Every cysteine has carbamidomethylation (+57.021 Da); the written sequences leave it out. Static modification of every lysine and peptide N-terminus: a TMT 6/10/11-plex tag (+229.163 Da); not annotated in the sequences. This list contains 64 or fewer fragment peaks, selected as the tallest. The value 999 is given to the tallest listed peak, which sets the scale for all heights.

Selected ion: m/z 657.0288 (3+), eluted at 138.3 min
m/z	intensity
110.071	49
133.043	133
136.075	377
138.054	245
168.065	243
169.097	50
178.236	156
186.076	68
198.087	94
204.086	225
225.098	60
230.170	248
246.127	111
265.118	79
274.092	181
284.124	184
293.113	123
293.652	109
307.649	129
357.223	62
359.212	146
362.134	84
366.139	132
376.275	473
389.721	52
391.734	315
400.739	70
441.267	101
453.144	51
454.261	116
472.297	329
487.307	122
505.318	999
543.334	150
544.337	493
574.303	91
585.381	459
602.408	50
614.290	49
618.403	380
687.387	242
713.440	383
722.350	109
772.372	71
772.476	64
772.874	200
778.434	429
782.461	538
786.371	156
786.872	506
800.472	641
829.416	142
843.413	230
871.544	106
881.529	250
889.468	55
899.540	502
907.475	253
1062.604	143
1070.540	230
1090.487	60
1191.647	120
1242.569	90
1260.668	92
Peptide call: EILQSVYECIEK
Est. probability: 99%
Other contenders: -
Mods: only the fixed ones
Theoretical neutral mass: 1968.0644 Da
Explained intensity: 58%
Bond coverage: 11 of 11
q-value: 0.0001
Order not fixed by the main ion series: none
Labelled peaks: 133.043 [immonium C(cam)], 136.075 [immonium Y], 230.170 [tag ion], 265.118 [internal YE-CO], 293.113 [internal YE], 359.212 [b1], 376.275 [y1], 389.721 [y4^2], 453.144 [internal YEC], 472.297 [b2], 487.307 [y2-H2O], 505.318 [y2], 585.381 [b3], 618.403 [y3], 713.440 [b4], 772.476 [a5], 778.434 [y4], 782.461 [b5-H2O], 800.472 [b5], 871.544 [a6], 881.529 [b6-H2O], 889.468 [y5-H2O], 899.540 [b6], 907.475 [y5], 1062.604 [b7], 1070.540 [y6], 1191.647 [b8]

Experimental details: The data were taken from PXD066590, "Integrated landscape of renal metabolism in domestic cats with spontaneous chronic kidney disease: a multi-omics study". Organism(s): Felis catus. Protein digestion was performed with trypsin. The peptides were measured on Orbitrap Fusion Lumos.